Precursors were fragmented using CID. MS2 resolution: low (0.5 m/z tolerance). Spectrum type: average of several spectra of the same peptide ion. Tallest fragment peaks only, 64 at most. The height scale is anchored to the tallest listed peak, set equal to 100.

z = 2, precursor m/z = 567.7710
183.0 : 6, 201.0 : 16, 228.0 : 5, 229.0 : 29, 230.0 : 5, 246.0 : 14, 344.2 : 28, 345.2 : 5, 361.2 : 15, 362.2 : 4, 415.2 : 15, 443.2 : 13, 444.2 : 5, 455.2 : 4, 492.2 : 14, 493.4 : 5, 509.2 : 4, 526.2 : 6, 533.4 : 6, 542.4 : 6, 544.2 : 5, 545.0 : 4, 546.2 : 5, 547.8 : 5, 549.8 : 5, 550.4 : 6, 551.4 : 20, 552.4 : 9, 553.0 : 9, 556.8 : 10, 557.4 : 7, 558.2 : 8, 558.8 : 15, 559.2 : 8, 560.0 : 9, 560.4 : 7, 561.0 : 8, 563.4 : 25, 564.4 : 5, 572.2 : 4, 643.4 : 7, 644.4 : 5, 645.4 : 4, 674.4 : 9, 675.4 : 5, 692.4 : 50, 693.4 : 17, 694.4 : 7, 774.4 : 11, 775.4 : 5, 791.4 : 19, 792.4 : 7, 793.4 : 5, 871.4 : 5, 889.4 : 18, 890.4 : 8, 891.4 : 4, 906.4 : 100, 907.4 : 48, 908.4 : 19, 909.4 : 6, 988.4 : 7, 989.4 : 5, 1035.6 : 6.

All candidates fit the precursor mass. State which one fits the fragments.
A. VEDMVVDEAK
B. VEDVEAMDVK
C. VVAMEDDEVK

Option B, VEDVEAMDVK. For the b and y ions, the match counts are 7 for A, 16 for B and 5 for C.

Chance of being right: 99%
Annotated peaks: {"y8": 906.4, "y6": 692.4, "y8 13C": 907.4, "b2": 229.0, "b3": 344.2, "y5": 563.4, "y7": 791.4, "b8": 889.4, "y6 13C": 693.4, "a2": 201.0, "y3": 361.2, "a4": 415.2, "p-H2O^2+": 558.8, "y4": 492.2, "y2": 246.0, "b4": 443.2, "b7": 774.4, "y6-H2O": 674.4, "b8 13C": 890.4, "b6": 643.4, "b9": 988.4, "y7 13C": 792.4, "y9": 1035.6, "y4 13C": 493.4, "b8-H2O": 871.4, "y5-NH3": 546.2, "b4 13C": 444.2, "b9 13C": 989.4, "b7 13C": 775.4, "y5 13C": 564.4, "y3 13C": 362.2, "b5": 572.2}